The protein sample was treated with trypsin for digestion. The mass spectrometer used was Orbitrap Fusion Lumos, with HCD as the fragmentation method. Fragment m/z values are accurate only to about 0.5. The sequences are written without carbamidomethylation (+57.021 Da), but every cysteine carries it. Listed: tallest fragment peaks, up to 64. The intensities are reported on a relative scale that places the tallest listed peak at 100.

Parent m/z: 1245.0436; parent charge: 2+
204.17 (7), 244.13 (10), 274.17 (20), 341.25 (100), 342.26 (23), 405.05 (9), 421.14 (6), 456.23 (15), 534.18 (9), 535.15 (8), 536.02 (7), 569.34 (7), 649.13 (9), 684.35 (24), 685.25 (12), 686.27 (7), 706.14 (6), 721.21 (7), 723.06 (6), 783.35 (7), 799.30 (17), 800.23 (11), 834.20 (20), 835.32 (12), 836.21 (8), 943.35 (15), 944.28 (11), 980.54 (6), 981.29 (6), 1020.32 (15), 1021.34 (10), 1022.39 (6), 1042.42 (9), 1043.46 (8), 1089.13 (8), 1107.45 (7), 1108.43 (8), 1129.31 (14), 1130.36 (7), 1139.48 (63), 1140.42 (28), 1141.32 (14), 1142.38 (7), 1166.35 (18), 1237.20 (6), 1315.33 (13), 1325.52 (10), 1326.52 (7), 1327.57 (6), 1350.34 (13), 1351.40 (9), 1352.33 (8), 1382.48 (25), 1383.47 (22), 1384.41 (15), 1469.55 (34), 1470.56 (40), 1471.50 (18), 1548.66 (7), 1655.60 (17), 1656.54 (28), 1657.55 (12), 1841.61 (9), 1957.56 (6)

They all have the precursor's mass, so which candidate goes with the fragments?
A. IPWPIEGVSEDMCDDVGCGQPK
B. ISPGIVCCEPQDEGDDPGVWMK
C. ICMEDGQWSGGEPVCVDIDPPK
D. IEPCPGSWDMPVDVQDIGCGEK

Which one? C, ICMEDGQWSGGEPVCVDIDPPK.

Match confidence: confident, 99%
Interpreted peaks:
y(2): 244.13
b(2): 274.17
y(3): 341.25
b(3): 405.05
y(4): 456.23
b(4): 534.18
y(5): 569.34
b(5): 649.13
y(6): 684.35
y(6) 13C: 685.25
b(6): 706.14
y(7): 783.35
b(7): 834.20
b(7) 13C: 835.32
y(8): 943.35
y(8) 13C: 944.28
b(8): 1020.32
b(8) 13C: 1021.34
y(9): 1042.42
b(9)-H2O: 1089.13
b(9): 1107.45
y(20)++: 1108.43
y(10): 1139.48
y(10) 13C: 1140.42
y(12): 1325.52
y(12) 13C: 1326.52
b(12): 1350.34
b(12) 13C: 1351.40
y(13): 1382.48
y(13) 13C: 1383.47
y(14): 1469.55
y(15): 1655.60